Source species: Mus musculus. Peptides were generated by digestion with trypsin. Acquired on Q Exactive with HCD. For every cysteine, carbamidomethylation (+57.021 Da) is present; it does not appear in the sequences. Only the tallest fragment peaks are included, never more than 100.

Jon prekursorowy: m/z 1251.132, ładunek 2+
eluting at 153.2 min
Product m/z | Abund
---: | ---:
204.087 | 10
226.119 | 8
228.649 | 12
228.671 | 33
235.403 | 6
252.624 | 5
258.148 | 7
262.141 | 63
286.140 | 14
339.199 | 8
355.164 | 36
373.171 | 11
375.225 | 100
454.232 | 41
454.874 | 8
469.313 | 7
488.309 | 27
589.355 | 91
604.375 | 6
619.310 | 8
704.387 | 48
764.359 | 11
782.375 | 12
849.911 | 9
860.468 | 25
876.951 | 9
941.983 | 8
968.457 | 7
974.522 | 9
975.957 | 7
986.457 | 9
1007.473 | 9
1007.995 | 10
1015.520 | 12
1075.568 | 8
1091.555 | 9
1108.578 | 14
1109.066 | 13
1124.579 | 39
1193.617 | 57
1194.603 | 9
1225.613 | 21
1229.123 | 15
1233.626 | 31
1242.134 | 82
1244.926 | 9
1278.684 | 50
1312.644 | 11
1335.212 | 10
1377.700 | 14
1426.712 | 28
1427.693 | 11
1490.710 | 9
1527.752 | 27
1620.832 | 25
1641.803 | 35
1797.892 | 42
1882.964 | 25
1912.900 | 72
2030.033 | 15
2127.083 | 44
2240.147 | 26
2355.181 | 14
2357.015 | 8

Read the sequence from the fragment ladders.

Converting the precursor at m/z 1251.132 (2+) to neutral mass gives 2500.249 Da.

y ladder, read from the C-terminal end, beginning with water plus a proton (19.018):
y2 262.141: +243.123 = possibly D + K, or R + S (order not shown)
y3 375.225: +113.084 = L/I
y4 488.309: +113.084 = L/I
y5 589.355: +101.046 = T
y6 704.387: +115.032 = D
y8 860.468: +156.081 = possibly G + V (order not shown)
y9 974.522: +114.054 = N
y10 1075.568: +101.046 = T
y(n) 1377.700: +302.132 = residues not identified by this step
y(n) 1620.832: +243.132 = possibly D + K, or R + S (order not shown)
y(n) 1882.964: +262.132 = possibly V + Y (order not shown)
y(n) 2030.033: +147.069 = F
From the final y ion to the full peptide (MH+): 471.22 = residues not identified by this step

Stepping through the b ions from the N-terminus, beginning from a proton (1.007):
b(n) 286.140: +285.133 = possibly E + R, or V + W (order not shown)
b(n) 373.171: +87.031 = S
b(n) 619.310: +246.139 = possibly F + V (order not shown)
b(n) 782.375: +163.065 = Y
b(n) 968.457: +186.082 = possibly W, or A + D, or E + G, or S + V (order not shown)
b(n) 1225.613: +257.156 = possibly E + K, or R + T (order not shown)
b(n) 1312.644: +87.031 = S
b(n) 1527.752: +215.108 = possibly K + S, or N + T, or Q + S (order not shown)
b(n) 1641.803: +114.051 = N
b(n) 1797.892: +156.089 = possibly R, or G + V (order not shown)
b(n) 1912.900: +115.008 = D

Given the precursor mass, the b ion at 373.171 and the y ion at 2030.033 break bonds that are 99.06 apart: V
Given the precursor mass, the b ion at 782.375 and the y ion at 1620.832 break bonds that are 99.06 apart: V
Given the precursor mass, the b ion at 968.457 and the y ion at 1620.832 break bonds that are 87.02 apart: S
Given the precursor mass, the b ion at 968.457 and the y ion at 1377.700 break bonds that are 156.11 apart: R
Given the precursor mass, the b ion at 1225.613 and the y ion at 1377.700 break bonds that are 101.05 apart: T
Given the precursor mass, the b ion at 1312.644 and the y ion at 1075.568 break bonds that are 114.05 apart: N

Reading, N- to C-terminus: [gap 285.133]SVFYVSRTSNTN[gap 156.089]DTLL[gap 243.123] (unresolved stretches are given as masses). Leu and Ile weigh the same, so both are written L.

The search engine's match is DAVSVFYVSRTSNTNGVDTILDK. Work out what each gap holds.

DAV accounts for the 285.133 gap (calc. 285.132).
GV accounts for the 156.089 gap (calc. 156.090).
DK accounts for the 243.123 gap (calc. 243.122).
Peptide mass: 2500.245 Da (calculated).

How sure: 0.99
Fragment matches: a3 (258.148), y2 (262.141), b3 (286.140), b4-H2O (355.164), b4 (373.171), y3 (375.225), b5-H2O (454.232), y4 (488.309), y5 (589.355), b6 (619.310), y6 (704.387), b7-H2O (764.359), b7 (782.375), b16 2+ (849.911), y8 (860.468), y17 2+ (941.983), b9 (968.457), y9 (974.522), b19 2+ (1007.473), y18 2+ (1015.520), y10 (1075.568), y20 2+ (1108.578), b10 (1124.579), y22 2+ (1193.617), b11 (1225.613), prec-H2O 2+ (1242.134), b12 (1312.644), y13 (1377.700), b13 (1426.712), b14 (1527.752), y15 (1620.832), b15 (1641.803), b17 (1797.892), y17 (1882.964), b18 (1912.900), y18 (2030.033), b21 (2240.147), b22 (2355.181)